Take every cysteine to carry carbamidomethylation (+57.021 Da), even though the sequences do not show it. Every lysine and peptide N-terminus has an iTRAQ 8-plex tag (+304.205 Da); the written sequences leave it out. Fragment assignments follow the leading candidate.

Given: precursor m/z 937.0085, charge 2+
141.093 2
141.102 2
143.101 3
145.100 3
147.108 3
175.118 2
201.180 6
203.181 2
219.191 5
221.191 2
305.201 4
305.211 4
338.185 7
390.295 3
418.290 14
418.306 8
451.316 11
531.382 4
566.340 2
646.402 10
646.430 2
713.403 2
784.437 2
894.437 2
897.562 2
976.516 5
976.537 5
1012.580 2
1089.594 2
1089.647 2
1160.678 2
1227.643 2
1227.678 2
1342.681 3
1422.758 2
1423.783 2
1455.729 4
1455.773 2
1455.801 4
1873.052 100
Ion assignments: 451.316 = y1 +K, 566.340 = y2 +D, 713.403 = y3 +F, 784.437 = y4 +A, 1012.580 = y6 +DI, 1227.643 = y8 +SQ, 1342.681 = y9 +D, 1455.773 = y10 +I, 418.290 = b1 +I, 531.382 = b2 +I, 646.402 = b3 +D, 976.516 = b6 +SQD, 1089.594 = b7 +I, 1422.758 = b10 +AFD, 390.295 = a1, 305.211 = whole tag
Proposed peptides:
* IIDSQDIAFDK 0.99
Modified residues: only the fixed ones | Calculated mass: 1872.0454 Da | Precursor error: -22.9 ppm | Matched intensity: 28% | Backbone bonds with an ion: 9 of 10 | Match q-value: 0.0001 | Precursor neutral mass: 1872.002 Da

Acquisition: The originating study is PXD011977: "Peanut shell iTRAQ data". Derived from Arachis hypogaea. Conditions of this sample: run type: fraction series; material: shell; extract: high-pH reversed-phase peptide fraction; itraq channels: mixed treatment conditions. Digestion: trypsin. The mass spectrometer used for acquisition was TripleTOF 5600.